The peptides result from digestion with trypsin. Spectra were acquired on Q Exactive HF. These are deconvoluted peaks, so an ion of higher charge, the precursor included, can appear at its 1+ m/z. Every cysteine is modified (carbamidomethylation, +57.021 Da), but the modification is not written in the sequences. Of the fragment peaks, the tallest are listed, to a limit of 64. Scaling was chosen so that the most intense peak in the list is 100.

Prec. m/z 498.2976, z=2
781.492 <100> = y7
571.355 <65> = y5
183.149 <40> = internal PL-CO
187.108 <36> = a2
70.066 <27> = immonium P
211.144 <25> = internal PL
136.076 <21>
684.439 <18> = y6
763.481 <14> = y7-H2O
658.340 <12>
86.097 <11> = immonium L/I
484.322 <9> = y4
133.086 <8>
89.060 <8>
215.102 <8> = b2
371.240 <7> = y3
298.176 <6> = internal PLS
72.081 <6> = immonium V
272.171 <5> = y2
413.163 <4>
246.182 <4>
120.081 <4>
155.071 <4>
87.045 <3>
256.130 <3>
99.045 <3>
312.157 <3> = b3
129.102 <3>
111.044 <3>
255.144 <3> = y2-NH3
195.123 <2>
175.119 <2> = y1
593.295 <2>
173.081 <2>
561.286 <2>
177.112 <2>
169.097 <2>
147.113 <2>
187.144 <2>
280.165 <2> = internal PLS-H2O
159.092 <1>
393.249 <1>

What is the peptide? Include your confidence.
#1 DVPLSIVPR [99%]

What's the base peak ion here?
That peak, m/z 781.492, is y7: the last 7 residues (PLSIVPR), charge 1+.

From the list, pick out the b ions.
b2 and b3.